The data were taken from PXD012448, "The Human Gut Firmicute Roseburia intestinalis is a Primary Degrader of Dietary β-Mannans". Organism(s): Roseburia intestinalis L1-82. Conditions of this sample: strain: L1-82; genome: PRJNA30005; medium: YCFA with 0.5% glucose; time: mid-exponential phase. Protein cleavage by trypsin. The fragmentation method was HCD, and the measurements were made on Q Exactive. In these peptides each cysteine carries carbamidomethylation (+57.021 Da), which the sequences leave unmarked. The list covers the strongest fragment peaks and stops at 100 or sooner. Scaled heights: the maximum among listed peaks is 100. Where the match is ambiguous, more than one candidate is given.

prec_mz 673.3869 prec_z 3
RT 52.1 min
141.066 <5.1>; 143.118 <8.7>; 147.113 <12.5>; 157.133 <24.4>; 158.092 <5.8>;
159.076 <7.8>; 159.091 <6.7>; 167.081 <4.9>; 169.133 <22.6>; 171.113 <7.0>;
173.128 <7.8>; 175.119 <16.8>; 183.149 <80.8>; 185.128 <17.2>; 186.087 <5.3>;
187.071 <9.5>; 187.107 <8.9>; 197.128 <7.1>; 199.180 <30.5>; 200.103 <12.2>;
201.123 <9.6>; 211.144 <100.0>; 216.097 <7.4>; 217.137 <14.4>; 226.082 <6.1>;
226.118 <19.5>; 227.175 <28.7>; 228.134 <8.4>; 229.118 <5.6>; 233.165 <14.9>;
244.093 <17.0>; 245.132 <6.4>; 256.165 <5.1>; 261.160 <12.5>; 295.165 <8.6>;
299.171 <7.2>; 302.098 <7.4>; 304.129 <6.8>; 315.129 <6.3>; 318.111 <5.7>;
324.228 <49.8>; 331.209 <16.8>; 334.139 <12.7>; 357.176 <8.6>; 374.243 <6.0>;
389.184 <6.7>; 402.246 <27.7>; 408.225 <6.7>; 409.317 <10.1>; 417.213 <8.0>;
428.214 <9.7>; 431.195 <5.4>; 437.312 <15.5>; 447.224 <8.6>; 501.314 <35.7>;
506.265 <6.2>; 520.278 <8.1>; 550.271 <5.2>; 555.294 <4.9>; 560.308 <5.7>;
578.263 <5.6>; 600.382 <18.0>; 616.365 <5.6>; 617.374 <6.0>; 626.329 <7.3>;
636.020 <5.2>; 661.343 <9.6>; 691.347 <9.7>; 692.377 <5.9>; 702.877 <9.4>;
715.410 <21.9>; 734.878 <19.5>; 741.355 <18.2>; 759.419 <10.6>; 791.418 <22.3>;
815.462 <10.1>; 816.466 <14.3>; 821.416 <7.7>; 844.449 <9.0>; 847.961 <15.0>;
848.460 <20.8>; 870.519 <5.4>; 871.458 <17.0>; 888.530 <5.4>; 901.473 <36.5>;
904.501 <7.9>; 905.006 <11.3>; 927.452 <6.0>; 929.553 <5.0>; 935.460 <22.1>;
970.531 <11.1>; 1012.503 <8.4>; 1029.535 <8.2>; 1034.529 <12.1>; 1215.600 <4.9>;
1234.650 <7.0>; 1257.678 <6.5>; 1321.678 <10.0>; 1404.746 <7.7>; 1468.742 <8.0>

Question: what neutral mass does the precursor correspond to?
2017.139 Da. Working: subtract the proton mass 1.00728 from the m/z, then multiply by 3.

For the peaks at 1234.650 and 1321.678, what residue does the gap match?
Here the gap is 87.028, a match for serine (S) with its residue mass of 87.032.

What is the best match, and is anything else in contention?
- IPLIIFSSLVNEEM[Oxidation]RIK (99%)

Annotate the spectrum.
y1+	147.113
y5+	692.377
y6+	821.416
y7+	935.460
y8+	1034.529
y10+	1234.650
y11+	1321.678
y11++	661.343
y12+	1468.742
y12++	734.878
y13++	791.418
y14++	847.961
y15++	904.501
b2+	211.144
b3+	324.228
b4+	437.312
y8-CH4SO+	970.531
y11-CH4SO+	1257.678
y12-CH4SO+	1404.746
y12-CH4SO++	702.877
y13-CH4SO++	759.419
b15-NH3++	871.458
a2+	183.149
a4+	409.317
int IIF	374.243
y14++ iso1	848.460
y15++ iso1	905.006

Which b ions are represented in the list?
b2, b3 and b4.

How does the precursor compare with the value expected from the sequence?
That is an error of +5.3 ppm, since the calculated m/z is 673.3833.

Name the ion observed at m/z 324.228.
Ion b3+ is the peak at m/z 324.228: the first 3 residues (IPL), charge 1+.